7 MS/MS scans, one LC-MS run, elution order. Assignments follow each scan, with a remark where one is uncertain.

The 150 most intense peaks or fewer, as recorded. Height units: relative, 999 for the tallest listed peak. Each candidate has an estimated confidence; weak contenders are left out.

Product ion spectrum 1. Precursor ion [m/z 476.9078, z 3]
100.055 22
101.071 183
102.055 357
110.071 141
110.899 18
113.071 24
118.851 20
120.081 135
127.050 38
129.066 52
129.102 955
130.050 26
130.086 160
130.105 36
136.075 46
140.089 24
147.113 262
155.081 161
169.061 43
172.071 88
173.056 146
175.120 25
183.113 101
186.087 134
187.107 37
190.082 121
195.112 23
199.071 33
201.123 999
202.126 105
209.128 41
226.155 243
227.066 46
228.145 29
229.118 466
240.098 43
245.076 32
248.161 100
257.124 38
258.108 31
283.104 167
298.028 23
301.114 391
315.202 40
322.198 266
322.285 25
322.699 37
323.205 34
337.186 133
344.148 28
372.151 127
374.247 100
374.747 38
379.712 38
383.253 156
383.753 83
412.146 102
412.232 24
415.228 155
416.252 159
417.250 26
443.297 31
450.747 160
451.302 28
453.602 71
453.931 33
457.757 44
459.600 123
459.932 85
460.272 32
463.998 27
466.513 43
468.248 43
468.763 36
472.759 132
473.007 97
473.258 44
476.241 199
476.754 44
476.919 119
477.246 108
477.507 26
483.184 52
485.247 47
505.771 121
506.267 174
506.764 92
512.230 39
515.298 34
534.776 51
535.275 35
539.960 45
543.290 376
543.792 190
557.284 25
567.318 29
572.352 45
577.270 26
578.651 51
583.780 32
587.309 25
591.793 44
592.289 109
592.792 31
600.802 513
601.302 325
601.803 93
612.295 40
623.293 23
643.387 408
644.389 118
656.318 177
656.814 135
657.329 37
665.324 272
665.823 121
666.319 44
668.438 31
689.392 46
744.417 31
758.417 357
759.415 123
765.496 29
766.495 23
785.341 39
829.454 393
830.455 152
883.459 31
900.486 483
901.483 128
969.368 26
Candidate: VEN(deam)GQAADARPATK (99%)
Formula: C58H97N19O23
Theoretical neutral mass: 1427.7005 Da
Identified fragments: a(2) (201.123), y(1)-H2O (129.102), y(12)^2 (600.802), y(9) (900.486), b(2) (229.118), y(6) (643.387), y(8) (829.454), internal-N(deam)GQ (301.114), y(11)^2 (543.290), immonium E (102.055), y(7) (758.417), y(12)^2 13C (601.302), y(13)^2 (665.324), y(6)^2 (322.198), y(1) (147.113), y(11)^2 13C (543.792), immonium Q (101.071), y(13)-H2O^2 (656.318), y(10)-NH3^2 (506.267), y(1)-NH3 (130.086), y(9)^2 (450.747), y(4) (416.252), y(8)^2 (415.228), y(8) 13C (830.455), internal-N(deam)G (173.056), y(13)-H2O^2 13C (656.814), internal-GQ (186.087), y(9) 13C (901.483), internal-N(deam)GQA (372.151), y(7) 13C (759.415), y(10)-H2O^2 (505.771), y(13)^2 13C (665.823), y(6) 13C (644.389), y(12)-NH3^2 (592.289), a(2) 13C (202.126), y(2) (248.161), y(12)^2 13C2 (601.803), y(10)-NH3^2 13C (506.764), y(11)-NH3^2 (534.776), internal-EN(deam)-H2O (227.066), y(5) (572.352), y(13)^2 13C2 (666.319), y(12)-H2O^2 (591.793), internal-GQA (257.124), y(7)^2 (379.712), y(6)^2 13C (322.699), y(1)-H2O 13C (130.105), y(11)-NH3^2 13C (535.275), internal-EN(deam) (245.076), y(12)-NH3^2 13C (592.792), internal-AAD (258.108), y(9)-NH3 (883.459), internal-AR (228.145), b(3) (344.148)

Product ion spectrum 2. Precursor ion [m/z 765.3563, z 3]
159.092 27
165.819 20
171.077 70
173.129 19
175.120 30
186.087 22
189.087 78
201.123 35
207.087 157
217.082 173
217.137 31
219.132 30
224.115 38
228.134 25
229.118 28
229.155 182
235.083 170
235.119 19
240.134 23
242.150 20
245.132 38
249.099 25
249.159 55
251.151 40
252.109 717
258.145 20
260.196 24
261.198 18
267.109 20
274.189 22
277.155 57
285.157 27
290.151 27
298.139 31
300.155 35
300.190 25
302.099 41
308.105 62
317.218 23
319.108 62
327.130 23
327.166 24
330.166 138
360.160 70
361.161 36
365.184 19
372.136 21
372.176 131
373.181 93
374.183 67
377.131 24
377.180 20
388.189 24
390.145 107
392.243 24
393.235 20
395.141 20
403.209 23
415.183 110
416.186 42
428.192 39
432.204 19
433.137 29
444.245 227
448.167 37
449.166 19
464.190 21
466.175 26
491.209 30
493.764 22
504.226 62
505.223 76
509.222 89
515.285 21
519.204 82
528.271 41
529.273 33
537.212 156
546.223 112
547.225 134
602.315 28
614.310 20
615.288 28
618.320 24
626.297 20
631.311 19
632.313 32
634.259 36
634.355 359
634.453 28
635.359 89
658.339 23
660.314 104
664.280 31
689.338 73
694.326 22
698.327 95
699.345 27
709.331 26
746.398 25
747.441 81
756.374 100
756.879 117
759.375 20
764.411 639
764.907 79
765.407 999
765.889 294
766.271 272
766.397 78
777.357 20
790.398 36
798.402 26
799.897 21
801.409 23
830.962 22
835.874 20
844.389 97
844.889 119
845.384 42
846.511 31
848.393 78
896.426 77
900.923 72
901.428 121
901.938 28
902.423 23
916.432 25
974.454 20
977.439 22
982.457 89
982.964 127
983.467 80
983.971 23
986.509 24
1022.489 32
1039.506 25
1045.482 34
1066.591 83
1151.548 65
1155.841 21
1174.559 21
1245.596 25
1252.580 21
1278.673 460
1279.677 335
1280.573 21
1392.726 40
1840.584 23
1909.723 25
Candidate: TDIYIN(deam)GEHVETMTSSAPAEK (80%); TDIYINGEHVETMTSSAPAEK as its M+1 isotope (5%); something else (15%)
Either deamidation, or the instrument picked a heavier isotope.
Identified fragments, assuming the first: y(4) (444.245), b(2) (217.082), b(3) (330.166), y(18)^2 (982.964), y(17)^2 (901.428), y(16)^2 (844.889), y(18)^2 13C (983.467), a(2) (189.087), y(7) (689.338), y(11) (1151.548), y(16)^2 13C (845.384), y(8) (790.398), y(10) (1022.489), y(6) (602.315), y(19)^2 (1039.506), y(18)^2 13C2 (983.971), y(13)^2 (694.326), y(5) (515.285), y(16)-H2O^2 (835.874), b(18)^2 (974.454), y(5)^2 (258.145)

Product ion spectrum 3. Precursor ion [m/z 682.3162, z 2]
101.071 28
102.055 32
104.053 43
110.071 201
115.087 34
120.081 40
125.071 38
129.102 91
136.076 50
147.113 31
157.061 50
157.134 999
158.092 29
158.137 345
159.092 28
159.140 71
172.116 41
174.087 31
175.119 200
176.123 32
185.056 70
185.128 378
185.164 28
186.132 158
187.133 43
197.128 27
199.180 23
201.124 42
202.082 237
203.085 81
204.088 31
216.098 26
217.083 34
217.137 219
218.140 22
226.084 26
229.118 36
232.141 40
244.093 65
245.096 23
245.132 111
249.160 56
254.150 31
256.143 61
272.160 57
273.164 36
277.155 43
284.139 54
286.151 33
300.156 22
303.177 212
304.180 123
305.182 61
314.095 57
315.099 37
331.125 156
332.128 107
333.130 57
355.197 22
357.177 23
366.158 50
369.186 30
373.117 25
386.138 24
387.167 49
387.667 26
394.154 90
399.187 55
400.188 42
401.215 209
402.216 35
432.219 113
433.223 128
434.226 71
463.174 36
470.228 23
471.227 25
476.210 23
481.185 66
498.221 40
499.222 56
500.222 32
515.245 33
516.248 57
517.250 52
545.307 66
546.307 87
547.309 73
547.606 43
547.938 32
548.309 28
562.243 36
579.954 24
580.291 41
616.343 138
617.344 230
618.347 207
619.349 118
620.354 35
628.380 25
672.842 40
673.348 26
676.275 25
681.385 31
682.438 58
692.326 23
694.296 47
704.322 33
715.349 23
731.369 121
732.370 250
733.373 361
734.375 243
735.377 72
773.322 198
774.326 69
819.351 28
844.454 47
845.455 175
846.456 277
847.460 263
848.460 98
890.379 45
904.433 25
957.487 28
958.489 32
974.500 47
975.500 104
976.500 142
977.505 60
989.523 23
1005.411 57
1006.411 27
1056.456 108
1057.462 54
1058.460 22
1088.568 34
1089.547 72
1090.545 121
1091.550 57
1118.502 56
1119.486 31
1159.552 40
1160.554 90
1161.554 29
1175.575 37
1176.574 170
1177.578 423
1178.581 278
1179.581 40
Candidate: MIIDADLDEDGR as its M+1 isotope (80%); something else (20%)
Identified fragments: a(2) (217.137), y(1) (175.119), b(2) (245.132), y(9) (1005.411), y(10) (1118.502), y(8) (890.379), immonium M (104.053), y(2) (232.141), y(6) (704.322), y(1) 13C (176.123), immonium E (102.055), y(1)-NH3 (158.092), y(7) (819.351), y(9) 13C (1006.411), y(4) (476.210), a(2) 13C (218.140)

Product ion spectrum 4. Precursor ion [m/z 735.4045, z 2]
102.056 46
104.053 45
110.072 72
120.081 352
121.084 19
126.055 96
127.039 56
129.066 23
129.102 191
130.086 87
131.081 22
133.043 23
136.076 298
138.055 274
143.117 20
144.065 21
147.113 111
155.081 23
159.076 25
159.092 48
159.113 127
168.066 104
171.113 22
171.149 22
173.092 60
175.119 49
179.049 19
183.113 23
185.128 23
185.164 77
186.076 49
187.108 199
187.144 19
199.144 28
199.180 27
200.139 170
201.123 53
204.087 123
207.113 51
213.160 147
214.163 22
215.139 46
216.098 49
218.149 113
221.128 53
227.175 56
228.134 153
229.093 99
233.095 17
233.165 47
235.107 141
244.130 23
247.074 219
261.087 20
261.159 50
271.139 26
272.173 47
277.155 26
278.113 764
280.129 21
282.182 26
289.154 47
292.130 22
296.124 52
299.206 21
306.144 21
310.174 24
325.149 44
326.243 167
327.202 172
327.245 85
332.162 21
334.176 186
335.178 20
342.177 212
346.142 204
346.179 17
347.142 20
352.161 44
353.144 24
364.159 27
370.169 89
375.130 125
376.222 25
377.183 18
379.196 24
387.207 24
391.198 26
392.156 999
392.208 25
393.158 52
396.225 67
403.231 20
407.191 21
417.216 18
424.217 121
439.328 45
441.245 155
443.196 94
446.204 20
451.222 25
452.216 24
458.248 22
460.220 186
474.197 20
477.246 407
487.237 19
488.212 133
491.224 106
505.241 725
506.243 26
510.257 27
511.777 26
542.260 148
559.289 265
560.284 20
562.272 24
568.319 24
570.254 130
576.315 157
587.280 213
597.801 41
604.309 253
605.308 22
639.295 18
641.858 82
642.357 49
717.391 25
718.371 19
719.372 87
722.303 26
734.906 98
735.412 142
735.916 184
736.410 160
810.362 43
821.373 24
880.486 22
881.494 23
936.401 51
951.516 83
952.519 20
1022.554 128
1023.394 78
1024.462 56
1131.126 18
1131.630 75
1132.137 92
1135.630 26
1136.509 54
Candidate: SVFLAAIKEYEAK as its M+1 isotope (70%); something else (30%)
Identified fragments: immonium F (120.081), immonium Y (136.076), b(2) (187.108), y(1)-H2O (129.102), b(3) (334.176), prec^2 13C2 (735.916), y(2)-H2O (200.139), prec^2 13C (735.412), y(9) (1022.554), a(2) (159.113), y(2) (218.149), y(1) (147.113), prec^2 (734.906), y(1)-NH3 (130.086), y(8) (951.516), y(11)^2 (641.858), y(2)-NH3 (201.123), y(11)^2 13C (642.357), immonium E (102.056), y(4) (510.257), y(9)^2 (511.777), y(10) (1135.630), y(10)^2 (568.319), y(7) 13C (881.494), y(7) (880.486), y(8) 13C (952.519), b(3) 13C (335.178), immonium F 13C (121.084), y(5) (639.295)

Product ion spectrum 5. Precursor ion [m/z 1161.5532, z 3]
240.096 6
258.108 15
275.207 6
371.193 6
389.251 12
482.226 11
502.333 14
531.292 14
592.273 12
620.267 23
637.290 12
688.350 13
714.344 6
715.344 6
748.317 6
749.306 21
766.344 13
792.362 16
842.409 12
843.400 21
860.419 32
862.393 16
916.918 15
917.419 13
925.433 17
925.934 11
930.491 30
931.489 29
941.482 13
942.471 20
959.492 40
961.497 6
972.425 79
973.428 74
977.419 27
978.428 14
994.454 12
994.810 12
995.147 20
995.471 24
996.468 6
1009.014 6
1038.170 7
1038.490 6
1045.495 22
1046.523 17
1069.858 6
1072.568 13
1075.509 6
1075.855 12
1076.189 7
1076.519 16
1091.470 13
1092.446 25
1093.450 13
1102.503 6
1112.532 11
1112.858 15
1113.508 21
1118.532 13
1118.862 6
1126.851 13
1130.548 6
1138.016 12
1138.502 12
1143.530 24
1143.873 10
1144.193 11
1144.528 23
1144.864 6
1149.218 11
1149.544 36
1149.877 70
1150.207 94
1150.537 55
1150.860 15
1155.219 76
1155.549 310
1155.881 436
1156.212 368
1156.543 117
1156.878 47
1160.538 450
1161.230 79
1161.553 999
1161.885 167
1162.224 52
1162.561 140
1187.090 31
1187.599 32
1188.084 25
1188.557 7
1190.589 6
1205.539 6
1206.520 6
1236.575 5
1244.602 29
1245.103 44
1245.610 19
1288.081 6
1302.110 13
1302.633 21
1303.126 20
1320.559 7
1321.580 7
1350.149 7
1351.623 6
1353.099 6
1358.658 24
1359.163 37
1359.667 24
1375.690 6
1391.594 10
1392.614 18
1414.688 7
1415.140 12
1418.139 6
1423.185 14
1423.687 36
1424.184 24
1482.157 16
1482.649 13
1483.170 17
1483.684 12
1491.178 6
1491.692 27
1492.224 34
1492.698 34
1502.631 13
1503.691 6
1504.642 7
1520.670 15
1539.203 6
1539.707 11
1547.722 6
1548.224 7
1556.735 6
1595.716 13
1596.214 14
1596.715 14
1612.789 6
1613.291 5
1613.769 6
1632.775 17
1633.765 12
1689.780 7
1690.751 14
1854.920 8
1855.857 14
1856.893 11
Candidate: QELEHELDDLNERLDEQGGATQAQMELNKK as its M+1 isotope (99%)
Formula: C143H233N43O56S
Theoretical neutral mass: 3480.6427 Da
Identified fragments: prec-NH3^3 13C (1155.881), prec-NH3^3 13C2 (1156.212), prec-NH3^3 (1155.549), prec-NH3^3 13C3 (1156.543), prec-H2O^3 (1155.219), y(22)^2 13C (1245.103), y(24)^2 13C (1359.163), y(25)^2 13C (1423.687), y(21)^2 13C (1187.599), y(21)^2 (1187.090), y(22)^2 (1244.602), y(26)^2 (1491.692), b(8)-NH3 (977.419), b(9)-NH3 (1092.446), y(24)^2 13C2 (1359.667), y(24)^2 (1358.658), y(25)^2 13C2 (1424.184), b(5)-NH3 (620.267), b(6)-NH3 (749.306), y(22)^2 13C2 (1245.610), b(15)^2 (925.433), y(26)-NH3^2 (1483.170), y(15) (1632.775), b(7)-NH3 (862.393), b(26)-NH3^2 (1482.157), b(15)-NH3^2 (916.918), b(2) (258.108), y(25)^2 (1423.185), y(4) (502.333), b(28)-NH3^2 13C2 (1596.715), b(8)-NH3 13C (978.428), b(28)-NH3^2 13C (1596.214), y(29)^3 (1118.532), y(23)^2 (1302.110), b(9)-H2O (1091.470), b(26)-NH3^2 13C (1482.649), b(6) (766.344), b(9)-NH3 13C (1093.450), b(15)-NH3^2 13C (917.419), b(28)-NH3^2 (1595.716), y(13)^2 (688.350), b(8) (994.454), b(20)-NH3^2 (1138.016), b(5) (637.290), y(3) (389.251), y(26)-NH3^2 13C (1483.684), y(15) 13C (1633.765), b(15)^2 13C (925.934), b(4)-H2O (482.226), y(27)-NH3^2 13C (1548.224), y(25)-NH3^2 (1414.688), y(24)-NH3^2 (1350.149), y(18)^2 (1009.014), b(2)-H2O (240.096), y(2) (275.207), b(3) (371.193), b(23)-NH3^2 (1288.081), b(19)-NH3^2 (1102.503), b(24)-H2O^2 (1351.623), y(20)^2 (1130.548), y(27)-NH3^2 (1547.722), y(29)^3 13C (1118.862), y(13) (1375.690), y(8) (961.497), y(28)^2 (1612.789), b(10)-NH3 (1205.539), b(6)-H2O (748.317), y(28)^2 13C (1613.291)

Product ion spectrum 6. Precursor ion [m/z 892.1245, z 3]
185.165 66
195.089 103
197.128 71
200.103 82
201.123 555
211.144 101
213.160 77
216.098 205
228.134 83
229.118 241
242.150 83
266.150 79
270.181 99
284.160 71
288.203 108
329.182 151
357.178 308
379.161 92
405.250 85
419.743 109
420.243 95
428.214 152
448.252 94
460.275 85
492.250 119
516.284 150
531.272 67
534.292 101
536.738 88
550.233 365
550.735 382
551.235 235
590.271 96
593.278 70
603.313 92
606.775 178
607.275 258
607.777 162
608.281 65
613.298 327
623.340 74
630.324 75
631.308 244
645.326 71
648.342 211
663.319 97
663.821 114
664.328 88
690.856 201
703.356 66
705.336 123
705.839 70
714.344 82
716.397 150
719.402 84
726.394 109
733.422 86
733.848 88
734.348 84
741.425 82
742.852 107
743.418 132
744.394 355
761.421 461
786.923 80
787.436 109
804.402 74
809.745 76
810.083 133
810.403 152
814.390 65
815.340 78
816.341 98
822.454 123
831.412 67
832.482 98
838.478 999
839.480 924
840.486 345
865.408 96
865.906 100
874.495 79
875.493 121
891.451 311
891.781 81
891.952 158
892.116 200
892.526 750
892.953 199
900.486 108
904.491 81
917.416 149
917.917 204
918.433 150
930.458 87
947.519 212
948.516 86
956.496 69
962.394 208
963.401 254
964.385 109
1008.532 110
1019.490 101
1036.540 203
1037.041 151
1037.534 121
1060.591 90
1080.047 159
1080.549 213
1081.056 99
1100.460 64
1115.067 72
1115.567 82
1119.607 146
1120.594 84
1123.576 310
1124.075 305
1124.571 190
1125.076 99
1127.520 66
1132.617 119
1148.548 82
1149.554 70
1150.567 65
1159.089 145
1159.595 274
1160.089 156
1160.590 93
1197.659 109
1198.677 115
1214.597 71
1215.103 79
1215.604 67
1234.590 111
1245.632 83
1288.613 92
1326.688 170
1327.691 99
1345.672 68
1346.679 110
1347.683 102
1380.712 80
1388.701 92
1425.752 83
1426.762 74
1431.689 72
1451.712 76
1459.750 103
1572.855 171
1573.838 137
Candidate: DIQASSGSQQVFVEHLDLASLSSVR as its M+1 isotope (99%)
Formula: C114H185N33O41
Theoretical neutral mass: 2672.3406 Da
Identified fragments: a(2) (201.123), y(21)^2 (1123.576), b(3) (357.178), y(21)^2 13C (1124.075), y(22)^2 13C (1159.595), b(2) (229.118), y(20)^2 13C (1080.549), y(9) (947.519), y(19)^2 (1036.540), y(21)^2 13C2 (1124.571), y(14) (1572.855), y(12) (1326.688), y(20)^2 (1080.047), y(22)^2 13C2 (1160.089), b(4) (428.214), a(3) (329.182), y(19)^2 13C (1037.041), y(22)^2 (1159.089), y(19)^2 13C2 (1037.534), y(11) (1197.659), y(16)^2 (900.486), y(21)^2 13C3 (1125.076), y(20)^2 13C2 (1081.056), y(12) 13C (1327.691), y(8) (832.482), y(4) (448.252), y(22)^2 13C3 (1160.590), y(10) (1060.591), y(9) 13C (948.516), y(7) (719.402), y(13) (1425.752), b(22)-NH3^2 (1148.548), y(21)-NH3^2 13C (1115.567), y(14)^2 (786.923), y(23)-NH3^2 13C (1215.103), y(13) 13C (1426.762), y(21)-NH3^2 (1115.067), y(23)-NH3^2 (1214.597), y(23)-NH3^2 13C2 (1215.604)

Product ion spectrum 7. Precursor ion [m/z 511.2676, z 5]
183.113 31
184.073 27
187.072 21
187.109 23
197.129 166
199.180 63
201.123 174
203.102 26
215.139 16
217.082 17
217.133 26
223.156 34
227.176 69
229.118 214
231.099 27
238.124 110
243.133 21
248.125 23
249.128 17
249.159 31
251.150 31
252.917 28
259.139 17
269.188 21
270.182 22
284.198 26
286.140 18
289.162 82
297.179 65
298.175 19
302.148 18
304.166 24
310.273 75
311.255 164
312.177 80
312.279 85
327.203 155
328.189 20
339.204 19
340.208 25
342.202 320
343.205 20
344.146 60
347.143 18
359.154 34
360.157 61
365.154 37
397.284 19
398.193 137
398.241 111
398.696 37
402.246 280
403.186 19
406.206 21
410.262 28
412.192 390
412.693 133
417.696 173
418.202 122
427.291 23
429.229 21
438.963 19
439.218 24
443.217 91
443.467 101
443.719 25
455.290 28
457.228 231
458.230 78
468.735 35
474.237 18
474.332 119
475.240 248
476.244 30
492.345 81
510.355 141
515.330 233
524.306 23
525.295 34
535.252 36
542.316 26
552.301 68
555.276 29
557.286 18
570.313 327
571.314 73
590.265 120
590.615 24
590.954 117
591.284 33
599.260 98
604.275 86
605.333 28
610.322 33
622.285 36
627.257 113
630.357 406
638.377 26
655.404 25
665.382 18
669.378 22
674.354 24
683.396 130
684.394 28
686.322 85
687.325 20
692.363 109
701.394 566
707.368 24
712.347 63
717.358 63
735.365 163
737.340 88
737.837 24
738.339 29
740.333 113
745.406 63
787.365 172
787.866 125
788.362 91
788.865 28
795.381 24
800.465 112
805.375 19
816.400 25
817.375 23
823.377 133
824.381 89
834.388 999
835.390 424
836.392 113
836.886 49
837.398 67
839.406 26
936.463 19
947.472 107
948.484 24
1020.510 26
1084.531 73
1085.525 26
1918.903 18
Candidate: IDLLDLVPVTEQMHIPFDYHR as its M+1 isotope (99%)
Formula: C117H179N29O33S
Theoretical neutral mass: 2550.2941 Da
Identified fragments: y(6) (834.388), y(6) 13C (835.390), b(5) (570.313), b(3) (342.202), y(3) (475.240), y(3)-H2O (457.228), b(2) (229.118), a(2) (201.123), y(6)^2 (417.696), y(12)^2 (787.365), b(6) (683.396), y(12)^2 13C (787.866), y(4) (590.265), y(14)^3 13C (590.954), y(6) 13C2 (836.392), y(3)^2 (238.124), y(7) (947.472), y(12)^2 13C2 (788.362), y(5) (737.340), y(2) (312.177), y(3)-H2O 13C (458.230), b(5) 13C (571.314), y(8) (1084.531), b(5)-H2O (552.301), y(6) 13C3 (837.398), internal-PFD (360.157), internal-TEQ (359.154), y(14)^3 13C2 (591.284), y(3) 13C (476.244), internal-PVTEQ (555.276), y(5) 13C (738.339), b(4) (455.290), y(12)^2 13C3 (788.865), b(6) 13C (684.394), y(8) 13C (1085.525), a(5) (542.316), a(6) (655.404), y(14)^3 (590.615), a(4) (427.291), internal-DLV (328.189), b(3) 13C (343.205), internal-PVT (298.175), b(6)-H2O (665.382), y(7)^2 (474.237)

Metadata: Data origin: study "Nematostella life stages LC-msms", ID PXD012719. The analysed material came from Nematostella vectensis. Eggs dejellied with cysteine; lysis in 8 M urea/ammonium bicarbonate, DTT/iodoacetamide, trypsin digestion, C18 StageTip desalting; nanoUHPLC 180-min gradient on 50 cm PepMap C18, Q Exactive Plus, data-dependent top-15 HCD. For digestion, trypsin was used. The fragments were produced by HCD.